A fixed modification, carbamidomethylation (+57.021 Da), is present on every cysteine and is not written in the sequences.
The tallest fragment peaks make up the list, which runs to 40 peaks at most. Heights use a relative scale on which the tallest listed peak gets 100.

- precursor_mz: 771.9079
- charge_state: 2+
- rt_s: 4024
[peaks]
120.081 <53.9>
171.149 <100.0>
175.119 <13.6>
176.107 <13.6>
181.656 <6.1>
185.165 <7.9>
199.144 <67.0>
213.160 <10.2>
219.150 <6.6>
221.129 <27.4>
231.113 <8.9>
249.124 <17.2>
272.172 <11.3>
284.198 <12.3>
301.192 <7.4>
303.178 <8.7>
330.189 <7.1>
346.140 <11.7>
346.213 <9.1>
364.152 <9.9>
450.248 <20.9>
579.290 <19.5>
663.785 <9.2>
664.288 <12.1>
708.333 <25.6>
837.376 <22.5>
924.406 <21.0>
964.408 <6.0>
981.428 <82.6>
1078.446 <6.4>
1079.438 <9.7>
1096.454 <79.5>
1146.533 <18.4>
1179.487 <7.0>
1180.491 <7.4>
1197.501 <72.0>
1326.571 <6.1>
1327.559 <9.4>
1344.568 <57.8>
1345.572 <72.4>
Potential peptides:
  VLAICNTNGSQIPR 90%
Precursor mass error: +1.8 ppm
Explained intensity: 8%
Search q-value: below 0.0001
Protein: Glutamine--fructose-6-phosphate aminotransferase [isomerizing] (glmS, P9WN49)
Residues: 381-394
Neutral mass: 1541.801 Da
Order not shown by the fragments: V1-L2, C5-I12
Peak identities:
  175.119 y1
  185.165 a2
  213.160 b2
  272.172 y2
  284.198 b3
  1146.533 y10
Looks chimeric with: VVFTDGSEEEFQR (2+, m/z 771.86): b2 199.144, y2 303.178, b3 346.213, y3 450.248, y4 579.290, y5 708.333, y6 837.376, y7 924.406, y8 981.428, y9 1096.454, y10 1197.501, y11 1344.568

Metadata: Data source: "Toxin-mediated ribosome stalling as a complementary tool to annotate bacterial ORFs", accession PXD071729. In terms of species, the sample is from Mycobacterium tuberculosis H37Rv. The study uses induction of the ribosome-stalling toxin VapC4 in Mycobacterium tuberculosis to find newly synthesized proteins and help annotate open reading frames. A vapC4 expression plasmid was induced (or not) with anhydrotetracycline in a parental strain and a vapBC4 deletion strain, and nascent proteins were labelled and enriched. The sample was digested using trypsin. The instrument was Orbitrap Eclipse.